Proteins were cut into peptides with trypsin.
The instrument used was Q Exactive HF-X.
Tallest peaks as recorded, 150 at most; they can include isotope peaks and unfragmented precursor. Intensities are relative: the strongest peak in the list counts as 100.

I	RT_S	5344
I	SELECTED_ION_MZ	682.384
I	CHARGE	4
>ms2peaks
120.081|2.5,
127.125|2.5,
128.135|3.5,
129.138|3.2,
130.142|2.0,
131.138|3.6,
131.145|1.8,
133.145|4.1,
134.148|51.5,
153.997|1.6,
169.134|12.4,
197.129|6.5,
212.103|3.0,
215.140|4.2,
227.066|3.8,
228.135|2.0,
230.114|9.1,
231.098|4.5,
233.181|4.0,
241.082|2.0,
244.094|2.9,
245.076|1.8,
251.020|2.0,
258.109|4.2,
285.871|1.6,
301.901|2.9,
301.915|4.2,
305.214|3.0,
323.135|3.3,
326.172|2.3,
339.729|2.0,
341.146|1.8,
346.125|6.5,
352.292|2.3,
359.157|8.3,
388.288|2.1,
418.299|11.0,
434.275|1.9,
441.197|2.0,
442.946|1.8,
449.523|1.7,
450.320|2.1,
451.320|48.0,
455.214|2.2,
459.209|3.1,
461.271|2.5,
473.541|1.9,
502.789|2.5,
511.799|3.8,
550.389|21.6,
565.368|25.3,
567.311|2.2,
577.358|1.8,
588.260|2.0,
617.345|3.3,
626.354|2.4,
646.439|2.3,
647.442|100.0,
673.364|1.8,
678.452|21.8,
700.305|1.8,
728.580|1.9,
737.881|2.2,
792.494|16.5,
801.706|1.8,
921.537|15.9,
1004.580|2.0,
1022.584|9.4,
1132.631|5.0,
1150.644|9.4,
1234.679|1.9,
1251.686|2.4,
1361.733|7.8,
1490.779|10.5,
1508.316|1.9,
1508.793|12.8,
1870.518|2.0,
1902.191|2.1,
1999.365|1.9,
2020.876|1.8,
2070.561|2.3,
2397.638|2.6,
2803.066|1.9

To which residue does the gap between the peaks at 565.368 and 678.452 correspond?
The separation is 113.084, consistent with leucine or isoleucine (L/I) at residue mass 113.084.

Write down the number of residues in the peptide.
Residue count: 18.

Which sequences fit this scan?
(tmtpro)-LFLNETQTQEITEDIPVK(tmtpro) (confident)

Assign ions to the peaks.
451.320 y1, 550.389 y2, 647.442 y3, 418.299 b1, 565.368 b2, 678.452 b3, 792.494 b4, 921.537 b5, 1022.584 b6, 1150.644 b7, 1251.686 b8, 1508.793 b10, 1132.631 b7-H2O, 1361.733 b9-H2O, 1490.779 b10-H2O, 169.134 internal PV-CO, 197.129 internal PV, 212.103 internal TQ-H2O, 215.140 internal IT, 227.066 internal ED-H2O, 228.135 internal LN, 230.114 internal TQ, 231.098 internal ET, 244.094 internal NE, 245.076 internal ED, 258.109 internal QE, 326.172 internal DIP, 341.146 internal ETQ-H2O, 346.125 internal TED, 359.157 internal ETQ, 455.214 internal EDIP, 459.209 internal ITED, 120.081 immonium F, 305.214 intact tag, 127.125 tag reporter, 128.135 tag reporter, 129.138 tag reporter, 130.142 tag reporter, 131.138 tag reporter, 131.145 tag reporter, 133.145 tag reporter, 134.148 tag reporter

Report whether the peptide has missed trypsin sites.
Zero missed sites.